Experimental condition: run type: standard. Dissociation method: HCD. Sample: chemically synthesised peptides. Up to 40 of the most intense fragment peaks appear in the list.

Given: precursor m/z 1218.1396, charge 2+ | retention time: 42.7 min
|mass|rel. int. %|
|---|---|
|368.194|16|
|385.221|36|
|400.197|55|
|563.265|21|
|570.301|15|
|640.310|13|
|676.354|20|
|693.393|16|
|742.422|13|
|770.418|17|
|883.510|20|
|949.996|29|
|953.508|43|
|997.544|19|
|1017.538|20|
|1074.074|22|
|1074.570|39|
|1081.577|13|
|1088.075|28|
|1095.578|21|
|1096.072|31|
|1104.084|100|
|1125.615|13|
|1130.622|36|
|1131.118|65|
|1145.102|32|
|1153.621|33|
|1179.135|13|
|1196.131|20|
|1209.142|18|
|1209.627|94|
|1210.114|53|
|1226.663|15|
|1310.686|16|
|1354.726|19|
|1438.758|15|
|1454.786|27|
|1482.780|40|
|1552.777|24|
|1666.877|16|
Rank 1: LDRANSLLNQTQQPYRYLIE - 0.99
Modified residues: none
Calculated monoisotopic mass: 2434.2605 Da
Bonds covered: 13 of 19
Order not shown by the fragments: L1-D2, A4-N5, S6-L7, P14-Y15, Y17-L18, I19-E20
Ions assigned:
- 368.194: b3-NH3
- 385.221: b3
- 570.301: b5
- 640.310: b6-NH3
- 676.354: y5-NH3
- 693.393: y5
- 742.422: a7
- 770.418: b7
- 883.510: b8
- 949.996: b16++
- 953.508: y7
- 997.544: b9
- 1017.538: y17-NH3++
- 1081.577: y8
- 1088.075: b18++
- 1095.578: y18-NH3++
- 1096.072: y18-NH3++ isotope
- 1104.084: y18++
- 1125.615: b10
- 1209.142: precursor-H2O++
- 1209.627: y9
- 1226.663: b11
- 1310.686: y10
- 1354.726: b12
- 1438.758: y11
- 1482.780: b13
- 1552.777: y12